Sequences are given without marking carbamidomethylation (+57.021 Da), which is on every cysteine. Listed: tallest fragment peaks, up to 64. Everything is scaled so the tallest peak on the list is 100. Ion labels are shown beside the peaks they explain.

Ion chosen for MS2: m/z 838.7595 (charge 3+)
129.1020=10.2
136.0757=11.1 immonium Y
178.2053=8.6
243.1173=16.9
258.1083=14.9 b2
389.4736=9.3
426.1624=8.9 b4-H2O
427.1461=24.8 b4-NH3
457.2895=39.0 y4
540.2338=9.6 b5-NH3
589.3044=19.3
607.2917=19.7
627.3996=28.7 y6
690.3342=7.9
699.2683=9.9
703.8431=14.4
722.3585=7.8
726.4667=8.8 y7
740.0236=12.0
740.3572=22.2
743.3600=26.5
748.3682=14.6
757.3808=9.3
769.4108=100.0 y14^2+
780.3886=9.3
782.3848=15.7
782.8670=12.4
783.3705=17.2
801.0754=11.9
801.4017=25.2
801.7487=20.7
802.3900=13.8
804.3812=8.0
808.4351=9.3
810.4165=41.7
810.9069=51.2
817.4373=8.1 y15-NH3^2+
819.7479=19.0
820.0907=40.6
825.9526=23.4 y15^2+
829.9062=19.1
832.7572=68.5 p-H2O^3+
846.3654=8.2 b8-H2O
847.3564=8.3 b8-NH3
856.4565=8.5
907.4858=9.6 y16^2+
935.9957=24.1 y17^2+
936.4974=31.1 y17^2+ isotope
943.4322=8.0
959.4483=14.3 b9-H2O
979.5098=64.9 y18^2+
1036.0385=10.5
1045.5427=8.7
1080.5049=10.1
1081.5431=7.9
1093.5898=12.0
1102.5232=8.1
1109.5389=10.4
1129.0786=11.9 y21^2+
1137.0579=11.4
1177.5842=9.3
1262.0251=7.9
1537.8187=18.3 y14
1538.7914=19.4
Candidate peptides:
1. QEADISGYIPNGEWDLVGIPGKR - 0.90
Theoretical neutral mass: 2513.2551 Da | Precursor error: +0.6 ppm | Bonds covered: 9 of 22 | Order not fixed by the main ion series: Q1-E2, A3-I5, P10-L16, G18-I19, P20-R23

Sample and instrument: Conditions of this sample: run type: standard. Fragmentation type: HCD. The sample consists of synthetic peptides.